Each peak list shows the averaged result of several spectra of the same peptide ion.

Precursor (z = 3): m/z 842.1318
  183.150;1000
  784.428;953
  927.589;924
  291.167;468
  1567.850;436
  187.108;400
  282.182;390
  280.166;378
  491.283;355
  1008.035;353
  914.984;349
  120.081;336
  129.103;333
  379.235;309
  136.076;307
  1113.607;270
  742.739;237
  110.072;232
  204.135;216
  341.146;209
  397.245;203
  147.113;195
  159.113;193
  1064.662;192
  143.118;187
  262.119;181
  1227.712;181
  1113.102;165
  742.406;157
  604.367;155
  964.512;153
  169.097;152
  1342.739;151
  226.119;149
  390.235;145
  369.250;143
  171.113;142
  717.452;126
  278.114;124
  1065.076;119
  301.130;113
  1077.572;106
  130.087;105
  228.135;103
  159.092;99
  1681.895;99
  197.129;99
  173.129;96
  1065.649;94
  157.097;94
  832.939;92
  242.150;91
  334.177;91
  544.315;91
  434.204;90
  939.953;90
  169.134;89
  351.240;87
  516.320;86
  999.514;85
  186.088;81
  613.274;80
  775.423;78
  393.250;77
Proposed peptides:
1) VSLPLSVFNPQDYHPLLITVSGK, 0.99
PTMs: none; Chemical formula: C118H186N28O33; Calculated mass: 2523.3737 Da; Cleavages seen: 18 of 22
Explained peaks: y1 147.113 | y2 204.135 | y3 291.167 | y4 390.235 | y5 491.283 | y6 604.367 | y7 717.452 | y9 927.589 | y11 1227.712 | y12 1342.739 | y14 1567.850 | y14^2+ 784.428 | y15 1681.895 | y16^2+ 914.984 | y17^2+ 964.512 | y18^2+ 1008.035 | y20^2+ 1113.102 | y20^3+ 742.406 | b2 187.108 | b4 397.245 | y1-18 129.103 | y1-17 130.087 | y14-18^2+ 775.423 | y15-17^2+ 832.939 | y18-17^2+ 999.514 | b2-18 169.097 | b3-18 282.182 | b4-18 379.235 | a2 159.113 | a4 369.250 | int PQ 226.119 | int FN 262.119 | int YH 301.130 | int SVF 334.177 | int PQD 341.146 | int PLSVF 544.315 | imm. H 110.072 | imm. F 120.081 | imm. Y 136.076 | y20^3+ isotope 742.739 | y20^2+ isotope 1113.607

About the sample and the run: The specimen is from Escherichia coli. Dissociation method: HCD.